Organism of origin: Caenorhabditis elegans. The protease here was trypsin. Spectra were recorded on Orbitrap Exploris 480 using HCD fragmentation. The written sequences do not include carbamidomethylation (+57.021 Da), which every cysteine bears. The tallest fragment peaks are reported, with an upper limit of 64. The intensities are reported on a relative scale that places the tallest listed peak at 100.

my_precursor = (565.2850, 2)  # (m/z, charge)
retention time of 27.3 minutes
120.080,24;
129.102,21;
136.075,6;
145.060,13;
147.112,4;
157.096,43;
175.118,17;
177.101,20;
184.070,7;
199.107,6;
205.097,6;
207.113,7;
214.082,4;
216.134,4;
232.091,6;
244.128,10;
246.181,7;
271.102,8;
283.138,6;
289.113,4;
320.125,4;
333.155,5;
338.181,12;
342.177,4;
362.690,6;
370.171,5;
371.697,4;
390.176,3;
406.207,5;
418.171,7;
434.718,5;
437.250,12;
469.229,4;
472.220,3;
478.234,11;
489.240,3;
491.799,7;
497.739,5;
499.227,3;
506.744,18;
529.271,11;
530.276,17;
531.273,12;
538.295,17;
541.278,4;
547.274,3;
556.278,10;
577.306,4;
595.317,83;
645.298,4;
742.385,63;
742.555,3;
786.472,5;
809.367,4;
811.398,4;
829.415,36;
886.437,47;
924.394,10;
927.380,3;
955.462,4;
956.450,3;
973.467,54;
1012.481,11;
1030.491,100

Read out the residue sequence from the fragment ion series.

Converting the precursor at m/z 565.2850 (2+) to neutral mass gives 1128.555 Da.

The y ladder begins at 19.018 (water plus a proton) and is read from the C-terminus:
y1 175.118: +156.100 = R
y2 338.181: +163.063 = Y
y3 437.250: +99.069 = V
y4 538.295: +101.045 = T
y5 595.317: +57.022 = G
y6 742.385: +147.068 = F
y7 829.415: +87.030 = S
y8 886.437: +57.022 = G
y9 973.467: +87.030 = S
y10 1030.491: +57.024 = G
From: last y ion; to: whole peptide (MH+); difference: 99.07 = V

b series, read from the N-terminus, beginning at a proton (1.007):
b? 157.096: +156.089 = a gap (could be R, or G + V, in either order)
b? 244.128: +87.032 = S

Matched to VGSGSFGTVYR, 1128.556 Da calc.

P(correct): 0.99
Assignments: 120.080 F immonium, 129.102 a2, 136.075 Y immonium, 145.060 internal-GS, 157.096 b2, 175.118 y1, 177.101 internal-FG-CO, 205.097 internal-FG, 214.082 internal-SGS-H2O, 216.134 a3, 232.091 internal-SGS, 244.128 b3, 283.138 b4-H2O, 289.113 internal-GSGS, 338.181 y2, 362.690 y6-H2O 2+, 370.171 b5-H2O, 371.697 y6 2+, 406.207 y7-H2O 2+, 434.718 y8-H2O 2+, 437.250 y3, 478.234 y9-H2O 2+, 506.744 y10-H2O 2+, 538.295 y4, 556.278 precursor-H2O 2+, 577.306 y5-H2O, 595.317 y5, 742.385 y6, 811.398 y7-H2O, 829.415 y7, 886.437 y8, 956.450 y9-NH3, 973.467 y9, 1012.481 y10-H2O, 1030.491 y10